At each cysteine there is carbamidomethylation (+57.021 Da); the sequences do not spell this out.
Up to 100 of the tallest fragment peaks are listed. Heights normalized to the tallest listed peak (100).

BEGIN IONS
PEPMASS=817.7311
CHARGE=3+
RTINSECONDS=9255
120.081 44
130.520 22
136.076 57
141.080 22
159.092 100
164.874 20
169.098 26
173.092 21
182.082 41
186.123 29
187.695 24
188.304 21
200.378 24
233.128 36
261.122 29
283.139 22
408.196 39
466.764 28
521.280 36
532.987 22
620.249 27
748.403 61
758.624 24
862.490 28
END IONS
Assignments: 182.082 [y1 +Y] | 408.196 [b4] | 521.280 [b5 +I] | 748.403 [b7 +IN] | 186.123 [a2] | 173.092 [int(TA)] | 233.128 [int(PY-28)] | 261.122 [int(PY)] | 620.249 [int(PYMGGN)] | 136.076 [imm(Y)] | 159.092 [imm(W)]
Rank 1: NVGHIINISSTAASWPYMGGNVY, tentative
Neutral mass: 2450.171 Da

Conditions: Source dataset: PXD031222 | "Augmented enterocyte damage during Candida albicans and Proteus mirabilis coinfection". The study's record names Candida albicans and Proteus mirabilis HI4320. The study asks why coinfection of enterocytes with Candida albicans and Proteus mirabilis causes more host cell damage than either microbe alone. For proteomics, P. mirabilis was grown in plain cell culture medium (KBM) or in Candida-conditioned KBM (CCM) for 5 h. Bacterial pellets (proteome) and supernatants (secretome) were analysed to compare hemolysin HpmA abundance. The sample: strain: HI4320; medium: KBM cell culture medium; treatment: none (unconditioned medium); time: 5 h. Enzyme used for proteolysis: trypsin. The mass spectrometer used for acquisition was Q Exactive HF.